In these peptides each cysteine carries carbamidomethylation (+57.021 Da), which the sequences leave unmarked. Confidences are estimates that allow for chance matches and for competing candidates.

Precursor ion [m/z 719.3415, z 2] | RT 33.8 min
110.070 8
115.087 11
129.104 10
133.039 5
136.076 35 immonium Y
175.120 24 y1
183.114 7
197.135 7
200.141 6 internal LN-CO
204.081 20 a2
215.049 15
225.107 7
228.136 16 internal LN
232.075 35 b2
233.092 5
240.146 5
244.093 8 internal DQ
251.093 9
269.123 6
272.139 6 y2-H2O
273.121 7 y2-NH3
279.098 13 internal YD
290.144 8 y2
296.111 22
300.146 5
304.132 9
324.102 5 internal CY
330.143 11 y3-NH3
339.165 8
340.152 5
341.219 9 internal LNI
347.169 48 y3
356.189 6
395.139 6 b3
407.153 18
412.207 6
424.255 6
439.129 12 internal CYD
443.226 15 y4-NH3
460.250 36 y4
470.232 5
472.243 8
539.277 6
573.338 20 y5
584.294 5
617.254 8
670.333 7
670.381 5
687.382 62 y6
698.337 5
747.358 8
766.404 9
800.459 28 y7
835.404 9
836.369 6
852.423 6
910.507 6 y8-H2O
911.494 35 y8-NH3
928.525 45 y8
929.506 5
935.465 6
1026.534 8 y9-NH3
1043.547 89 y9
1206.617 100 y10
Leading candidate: ACYDQLNIIGDR
Confidence: 65%
Not ruled out: ACYDQLNILGDR 30%
I/L variants: identical fragment masses.
Observed mass: 1436.668 Da

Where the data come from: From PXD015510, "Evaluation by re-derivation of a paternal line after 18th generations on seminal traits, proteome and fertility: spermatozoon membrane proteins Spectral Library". The analysed material came from Oryctolagus cuniculus cuniculus. Sample details: strain: paternal line R; material: spermatozoa. The proteins underwent trypsin digestion. The experiment used TripleTOF 5600 as its mass spectrometer.